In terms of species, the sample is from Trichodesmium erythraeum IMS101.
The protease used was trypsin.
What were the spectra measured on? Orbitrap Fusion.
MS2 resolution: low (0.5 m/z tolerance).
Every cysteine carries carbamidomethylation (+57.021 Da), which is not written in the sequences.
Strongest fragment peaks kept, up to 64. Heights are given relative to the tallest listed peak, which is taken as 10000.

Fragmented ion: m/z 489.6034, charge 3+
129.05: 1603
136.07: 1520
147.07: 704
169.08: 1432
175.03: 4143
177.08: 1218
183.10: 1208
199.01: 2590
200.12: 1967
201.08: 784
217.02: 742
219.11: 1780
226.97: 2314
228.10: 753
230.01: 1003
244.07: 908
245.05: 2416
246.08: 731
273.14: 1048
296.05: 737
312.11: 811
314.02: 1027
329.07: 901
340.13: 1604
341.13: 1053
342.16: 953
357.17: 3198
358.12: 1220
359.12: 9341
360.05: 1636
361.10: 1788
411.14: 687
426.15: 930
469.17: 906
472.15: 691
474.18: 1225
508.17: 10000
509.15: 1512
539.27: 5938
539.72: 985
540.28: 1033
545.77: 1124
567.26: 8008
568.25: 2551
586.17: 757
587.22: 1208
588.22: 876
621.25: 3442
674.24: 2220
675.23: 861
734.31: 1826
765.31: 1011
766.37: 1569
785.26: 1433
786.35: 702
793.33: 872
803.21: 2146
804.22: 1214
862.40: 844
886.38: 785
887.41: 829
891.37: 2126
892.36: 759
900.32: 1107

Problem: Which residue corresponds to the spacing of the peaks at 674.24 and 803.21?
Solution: Here the gap is 128.97, a match for glutamate (E) with its residue mass of 129.04.

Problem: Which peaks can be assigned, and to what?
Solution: 359.12 is y3; 567.26 is b5; 539.27 is a5; 175.03 is y1; 357.17 is b3; 568.25 is b5 13C; 245.05 is y2-NH3; 674.24 is y6; 803.21 is y7; 360.05 is y3 13C; 340.13 is b3-NH3; 474.18 is y4; 804.22 is y7 13C; 587.22 is y5; 545.77 is b10-H2O²⁺; 900.32 is y8; 426.15 is a4; 244.07 is b2; 793.33 is b7; 675.23 is y6 13C; 862.40 is b8-H2O

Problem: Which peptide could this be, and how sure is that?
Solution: SRIPLPESLDPSR (99%)

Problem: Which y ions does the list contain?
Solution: y1, y3, y4, y5, y6, y7 and y8.

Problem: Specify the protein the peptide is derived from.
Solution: Uncharacterized protein (Tery_5011, Q10V01), residues 492 to 504.